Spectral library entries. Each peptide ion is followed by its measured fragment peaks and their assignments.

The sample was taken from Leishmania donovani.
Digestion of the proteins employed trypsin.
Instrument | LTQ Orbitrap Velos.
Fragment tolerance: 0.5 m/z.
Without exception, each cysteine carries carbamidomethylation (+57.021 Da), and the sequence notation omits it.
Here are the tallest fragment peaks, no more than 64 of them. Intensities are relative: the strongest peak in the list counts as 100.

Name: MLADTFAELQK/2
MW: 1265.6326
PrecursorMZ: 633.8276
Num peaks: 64
216.0 4
217.1 40 a2
245.1 24 b2
257.1 4
258.1 4
270.2 3
275.2 4 y2
298.1 3 b3-H2O
300.2 2
313.3 3
316.1 11 b3
331.1 3
388.3 12 y3
408.3 3
417.2 4
423.4 3
431.2 10 b4
456.2 4
460.4 3
475.3 2
488.2 2
502.6 4
504.3 2 a5
514.3 6 b5-H2O
517.3 27 y4
519.3 4
521.3 7
528.2 2
531.5 3
532.2 5 b5
551.0 6
563.3 2
566.4 3
586.1 5
588.2 36 y5
598.3 2
603.3 7
646.3 10
647.1 4
661.4 7 b6-H2O
679.3 11 b6
686.4 3
695.3 7
701.4 2
732.6 4
735.4 30 y6
748.3 4
750.4 5 b7
788.3 4
836.5 28 y7
849.5 3
861.5 4 b8-H2O
879.3 7 b8
933.5 5 y8-H2O
951.5 44 y8
952.5 6 y8+i
1004.5 19 y9-H2O
1022.5 100 y9
1049.7 3
1091.6 4
1117.6 3 y10-H2O
1120.6 5 b10
1135.5 16 y10
1143.9 2
ID confidence: firm

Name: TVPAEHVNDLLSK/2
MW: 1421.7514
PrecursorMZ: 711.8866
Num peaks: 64
202.0 11
234.1 21 y2
249.2 13
270.2 13 a3
285.1 12
289.2 17
298.1 33 b3
309.2 16
310.2 14
311.1 34
324.1 15
353.1 12
396.3 10
408.2 14
422.1 10
424.1 17
460.3 53 y4
469.9 13
476.3 12
489.2 11
498.2 12 b5
500.4 12
503.4 11
533.4 18
541.3 13
563.6 11
575.4 13 y5
577.3 12
580.3 17
595.3 38 b11^2
597.3 47
611.9 97 y11^2
645.4 19
648.2 20
666.5 11
668.4 14
682.3 20
693.6 15
756.4 13
759.4 17
763.3 15
788.5 17 y7
797.4 13
815.9 11
819.3 10
830.5 14
846.7 16
859.5 29
861.4 12
910.4 11
925.5 68 y8
946.5 13 b9-NH3
963.4 25 b9
1016.7 11
1054.6 11 y9
1073.6 12
1076.6 12 b10
1088.5 15
1097.5 14
1137.5 11
1145.7 11
1162.2 16
1189.6 24 b11
1222.7 100 y11
ID confidence: firm